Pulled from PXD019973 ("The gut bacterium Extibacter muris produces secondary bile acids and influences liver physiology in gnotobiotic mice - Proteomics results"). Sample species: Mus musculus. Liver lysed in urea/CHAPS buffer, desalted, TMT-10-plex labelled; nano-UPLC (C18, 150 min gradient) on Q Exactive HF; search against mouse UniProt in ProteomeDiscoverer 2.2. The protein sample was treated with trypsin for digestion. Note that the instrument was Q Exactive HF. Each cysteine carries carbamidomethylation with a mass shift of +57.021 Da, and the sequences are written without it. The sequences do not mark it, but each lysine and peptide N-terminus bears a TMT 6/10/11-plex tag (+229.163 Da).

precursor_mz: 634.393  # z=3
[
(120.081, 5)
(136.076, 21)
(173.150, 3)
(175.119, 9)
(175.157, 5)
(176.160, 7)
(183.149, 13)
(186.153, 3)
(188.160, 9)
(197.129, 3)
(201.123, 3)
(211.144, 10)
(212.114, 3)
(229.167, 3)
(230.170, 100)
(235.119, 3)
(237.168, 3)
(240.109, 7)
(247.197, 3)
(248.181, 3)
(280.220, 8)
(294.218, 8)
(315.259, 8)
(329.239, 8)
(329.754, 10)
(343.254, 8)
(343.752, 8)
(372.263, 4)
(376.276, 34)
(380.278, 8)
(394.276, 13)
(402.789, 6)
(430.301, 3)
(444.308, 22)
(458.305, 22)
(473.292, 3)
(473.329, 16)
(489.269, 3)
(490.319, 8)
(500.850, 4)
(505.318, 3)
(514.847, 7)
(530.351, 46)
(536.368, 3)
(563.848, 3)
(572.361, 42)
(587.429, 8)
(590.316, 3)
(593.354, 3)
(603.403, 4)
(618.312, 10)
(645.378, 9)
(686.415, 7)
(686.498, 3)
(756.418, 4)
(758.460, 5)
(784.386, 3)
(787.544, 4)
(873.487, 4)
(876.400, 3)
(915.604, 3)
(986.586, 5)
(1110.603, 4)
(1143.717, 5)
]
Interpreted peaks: 201.123 is internal VT; 230.170 is cleaved tag; 237.168 is y2++; 294.218 is b1++; 343.752 is b2++; 376.276 is y1; 394.276 is b3++; 458.305 is b4++; 473.329 is y2; 514.847 is b5++; 530.351 is y3; 563.848 is b6-NH3++; 572.361 is b6++; 587.429 is b1; 645.378 is y4; 686.415 is b8++; 686.498 is b2; 758.460 is y5; 787.544 is b3; 873.487 is y6; 915.604 is b4; 1143.717 is b6
Peptide call: KVTQLDLDGPK
Posterior probability: 99%
Other candidates: none
Modifications: only the fixed ones; Elemental formula: C77[13C]12H152N17[15N]3O24; Bonds covered: 10 of 10; Source protein: 28 kDa heat- and acid-stable phosphoprotein (Pdap1, Q3UHX2); Residues: 95-105; Protein's organism: Mus musculus; Neutral mass: 1900.157 Da